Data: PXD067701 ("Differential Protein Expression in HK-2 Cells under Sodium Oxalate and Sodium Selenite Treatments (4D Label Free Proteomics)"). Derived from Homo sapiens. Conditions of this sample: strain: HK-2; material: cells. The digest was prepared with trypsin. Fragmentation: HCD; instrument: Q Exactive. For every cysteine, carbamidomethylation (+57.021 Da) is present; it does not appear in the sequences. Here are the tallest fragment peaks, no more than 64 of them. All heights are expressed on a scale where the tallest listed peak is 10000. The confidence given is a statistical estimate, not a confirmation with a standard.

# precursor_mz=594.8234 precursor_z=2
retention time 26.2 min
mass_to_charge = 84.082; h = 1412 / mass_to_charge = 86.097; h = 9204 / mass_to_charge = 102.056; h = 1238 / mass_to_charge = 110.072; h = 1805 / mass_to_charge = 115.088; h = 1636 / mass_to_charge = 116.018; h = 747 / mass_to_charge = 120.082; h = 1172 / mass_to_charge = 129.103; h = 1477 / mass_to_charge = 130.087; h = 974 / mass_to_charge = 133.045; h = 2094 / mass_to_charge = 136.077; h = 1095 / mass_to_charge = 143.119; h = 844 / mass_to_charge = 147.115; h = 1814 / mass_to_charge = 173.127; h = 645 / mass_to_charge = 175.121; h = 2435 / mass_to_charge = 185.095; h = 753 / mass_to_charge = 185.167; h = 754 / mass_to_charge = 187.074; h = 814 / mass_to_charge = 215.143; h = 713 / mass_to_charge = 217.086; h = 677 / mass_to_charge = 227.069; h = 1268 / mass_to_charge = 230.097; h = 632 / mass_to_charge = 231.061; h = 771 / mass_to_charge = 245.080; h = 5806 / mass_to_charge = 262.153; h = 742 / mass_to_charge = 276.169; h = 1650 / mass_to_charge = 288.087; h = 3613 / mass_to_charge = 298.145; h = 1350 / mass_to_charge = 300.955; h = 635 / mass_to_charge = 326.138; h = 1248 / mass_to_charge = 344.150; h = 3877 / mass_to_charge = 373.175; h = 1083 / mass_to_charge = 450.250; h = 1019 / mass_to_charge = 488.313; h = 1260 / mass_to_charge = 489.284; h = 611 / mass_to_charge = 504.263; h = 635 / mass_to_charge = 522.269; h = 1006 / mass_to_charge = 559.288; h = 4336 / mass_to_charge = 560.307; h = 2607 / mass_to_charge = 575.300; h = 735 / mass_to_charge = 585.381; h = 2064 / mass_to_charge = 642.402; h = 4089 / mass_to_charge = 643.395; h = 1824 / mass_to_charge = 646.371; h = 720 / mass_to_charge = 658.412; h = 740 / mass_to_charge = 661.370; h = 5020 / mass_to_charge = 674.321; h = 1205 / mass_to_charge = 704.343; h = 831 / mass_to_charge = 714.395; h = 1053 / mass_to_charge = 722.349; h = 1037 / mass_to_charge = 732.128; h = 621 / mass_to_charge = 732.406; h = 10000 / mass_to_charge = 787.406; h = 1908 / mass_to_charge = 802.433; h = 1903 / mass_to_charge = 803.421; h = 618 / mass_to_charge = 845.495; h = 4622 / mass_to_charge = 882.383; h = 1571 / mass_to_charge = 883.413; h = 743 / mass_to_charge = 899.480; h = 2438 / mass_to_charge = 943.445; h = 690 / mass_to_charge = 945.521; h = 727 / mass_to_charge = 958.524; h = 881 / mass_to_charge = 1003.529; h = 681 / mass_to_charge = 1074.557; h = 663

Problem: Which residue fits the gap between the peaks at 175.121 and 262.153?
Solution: The spacing of 87.032 matches serine (S), whose residue mass is 87.032.

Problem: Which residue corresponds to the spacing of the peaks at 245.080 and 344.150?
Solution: The two peaks differ by 99.070; this matches valine (V), residue mass 99.068.

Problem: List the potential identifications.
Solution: EDVIATANLSR
Estimated confidence: confident, 99%

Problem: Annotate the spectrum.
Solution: 732.406 = y7; 86.097 = imm. L/I; 245.080 = b2; 661.370 = y6; 845.495 = y8; 344.150 = b3; 175.121 = y1; 227.069 = b2-H2O; 326.138 = b3-H2O; 102.056 = a1; 714.395 = y7-H2O; 262.153 = y2; 217.086 = a2; 489.284 = y4

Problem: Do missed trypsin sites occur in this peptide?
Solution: Missed cleavages: none.

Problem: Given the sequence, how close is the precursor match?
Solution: Error +14.8 ppm vs. calculated m/z 594.8146.